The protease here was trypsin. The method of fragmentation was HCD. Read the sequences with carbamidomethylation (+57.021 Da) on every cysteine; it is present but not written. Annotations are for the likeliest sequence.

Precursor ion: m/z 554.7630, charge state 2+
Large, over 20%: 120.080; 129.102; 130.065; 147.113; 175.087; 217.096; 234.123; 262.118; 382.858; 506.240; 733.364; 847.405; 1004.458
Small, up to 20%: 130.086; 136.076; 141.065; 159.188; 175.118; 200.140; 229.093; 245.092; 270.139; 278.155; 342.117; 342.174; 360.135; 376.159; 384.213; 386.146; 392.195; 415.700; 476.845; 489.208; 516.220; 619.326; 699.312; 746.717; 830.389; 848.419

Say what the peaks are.
147.113 y(1)+ +K | 278.155 y(2)+ +M | 392.195 y(3)+ +N | 506.240 y(4)+ +N | 619.326 y(5)+ +L | 733.364 y(6)+ +N | 847.405 y(7)+ +N | 262.118 b(2)+ +NF | 376.159 b(3)+ +N | 129.102 y(1)-H2O+ | 130.086 y(1)-NH3+ | 489.208 y(4)-NH3+ | 830.389 y(7)-NH3+ | 415.700 y(7)-NH3++ | 245.092 b(2)-NH3+ | 699.312 b(6)-H2O+ | 234.123 a(2)+ | 229.093 internal NN | 342.174 internal NNL | 360.135 internal NNM | 120.080 immonium F

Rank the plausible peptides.
  NFNNLNNMK, probability 0.99

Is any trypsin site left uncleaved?
No missed sites.

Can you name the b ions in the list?
b2 and b3.

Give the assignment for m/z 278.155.
Assignment for m/z 278.155: y(2)+, i.e. the last 2 residues (MK), charge 1+.

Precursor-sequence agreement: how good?
Theory gives m/z 554.7638; the error is then -1.5 ppm.